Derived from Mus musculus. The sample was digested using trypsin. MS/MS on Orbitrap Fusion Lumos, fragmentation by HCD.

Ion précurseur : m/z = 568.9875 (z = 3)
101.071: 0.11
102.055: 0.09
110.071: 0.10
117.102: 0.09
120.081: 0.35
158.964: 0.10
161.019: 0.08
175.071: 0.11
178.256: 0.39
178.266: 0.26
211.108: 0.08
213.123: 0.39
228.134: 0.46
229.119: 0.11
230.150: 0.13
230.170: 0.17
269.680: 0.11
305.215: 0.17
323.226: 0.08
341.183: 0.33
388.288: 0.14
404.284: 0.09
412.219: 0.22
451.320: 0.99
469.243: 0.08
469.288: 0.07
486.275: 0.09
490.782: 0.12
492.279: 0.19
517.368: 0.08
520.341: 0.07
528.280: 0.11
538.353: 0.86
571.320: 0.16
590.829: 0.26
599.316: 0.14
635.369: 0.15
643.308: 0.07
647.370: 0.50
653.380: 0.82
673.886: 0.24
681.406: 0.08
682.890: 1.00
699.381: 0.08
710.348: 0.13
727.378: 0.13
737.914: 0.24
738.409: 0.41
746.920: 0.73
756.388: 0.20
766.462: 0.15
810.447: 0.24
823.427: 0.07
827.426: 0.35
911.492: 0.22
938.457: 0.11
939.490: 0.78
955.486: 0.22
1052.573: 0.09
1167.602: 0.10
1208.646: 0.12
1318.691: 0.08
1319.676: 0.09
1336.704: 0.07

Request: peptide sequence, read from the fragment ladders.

The 3+ precursor ion, m/z 568.9875, has neutral mass 1703.941 Da.

y-ion series, C-terminus onward, starting at 19.018 (water plus a proton):
y1 451.320: +432.302 = K(+304.21)
y2 538.353: +87.033 = S
y3 653.380: +115.027 = D
y4 766.462: +113.082 = L/I
Difference between MH+ and the last y ion: 938.49 = a stretch that the mass alone does not identify

Stepping through the b ions from the N-terminus, beginning from a proton (1.007):
b ion 213.123: +212.116 = a stretch that the mass alone does not identify
b ion 341.183: +128.060 = Q
b ion 412.219: +71.036 = A
b ion 681.406: +269.187 = a gap, perhaps L/I + R
b ion 810.447: +129.041 = E
b ion 939.490: +129.043 = E
b ion 1052.573: +113.083 = L/I
b ion 1167.602: +115.029 = D
Going from the last b ion to the whole peptide (MH+ minus water): 519.34 = a gap, perhaps K(+304.21) + S

What the steps support is [212.116 Da]QA[269.187 Da]EELDSK(tmtpro); they leave the rest open. Mass does not tell L from I, so L stands for either.

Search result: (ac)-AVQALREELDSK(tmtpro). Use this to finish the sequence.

Gap 212.116 -> (ac)-AV (212.116)
Gap 269.187 -> LR (269.185)
Calculated mass 1703.938 Da; observed 1703.941 Da.

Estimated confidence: 0.99
Peak labels: 101.071 (imm. Q), 102.055 (imm. E), 213.123 (b2), 228.134 (internal VQ), 229.119 (internal LD), 269.680 (y2^2+), 305.215 (tag ion), 341.183 (b3), 412.219 (b4), 451.320 (y1), 469.288 (internal QALR), 520.341 (y2-H2O), 528.280 (internal LREE), 538.353 (y2), 590.829 (y7^2+), 635.369 (y3-H2O), 647.370 (y8^2+), 653.380 (y3), 673.886 (y9-H2O^2+), 681.406 (b6), 682.890 (y9^2+), 737.914 (y10-H2O^2+), 738.409 (y10-NH3^2+), 746.920 (y10^2+), 766.462 (y4), 810.447 (b7), 911.492 (a8), 939.490 (b8), 1052.573 (b9), 1167.602 (b10)